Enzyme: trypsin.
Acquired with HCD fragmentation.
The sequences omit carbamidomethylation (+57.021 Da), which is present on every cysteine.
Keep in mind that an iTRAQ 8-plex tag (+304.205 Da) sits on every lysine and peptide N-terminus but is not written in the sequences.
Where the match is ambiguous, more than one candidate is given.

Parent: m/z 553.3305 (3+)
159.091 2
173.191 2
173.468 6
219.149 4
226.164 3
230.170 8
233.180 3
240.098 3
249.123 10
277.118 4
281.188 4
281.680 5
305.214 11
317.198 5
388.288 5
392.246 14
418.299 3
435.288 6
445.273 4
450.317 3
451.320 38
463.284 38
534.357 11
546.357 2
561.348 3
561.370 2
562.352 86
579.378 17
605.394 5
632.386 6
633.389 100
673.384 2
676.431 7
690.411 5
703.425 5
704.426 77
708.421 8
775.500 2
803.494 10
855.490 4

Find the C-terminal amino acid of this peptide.
K, that is, lysine.

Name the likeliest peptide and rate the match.
SAVAAVFEQK 99%

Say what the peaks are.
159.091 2 unassigned
173.191 2 unassigned
173.468 6 unassigned
219.149 4 unassigned
226.164 3 y1^2
230.170 8 unassigned
233.180 3 unassigned
240.098 3 unassigned
249.123 10 int(FE-CO)
277.118 4 int(FE)
281.188 4 unassigned
281.680 5 y2-NH3^2
305.214 11 cleaved tag
317.198 5 unassigned
388.288 5 unassigned
392.246 14 b1
418.299 3 unassigned
435.288 6 a2
445.273 4 b2-H2O
450.317 3 unassigned
451.320 38 y1
463.284 38 b2
534.357 11 a3
546.357 2 unassigned
561.348 3 unassigned
561.370 2 y2-H2O
562.352 86 b3
579.378 17 y2
605.394 5 a4
632.386 6 unassigned
633.389 100 b4
673.384 2 unassigned
676.431 7 a5
690.411 5 y3-H2O
703.425 5 unassigned
704.426 77 b5
708.421 8 y3
775.500 2 a6
803.494 10 b6
855.490 4 y4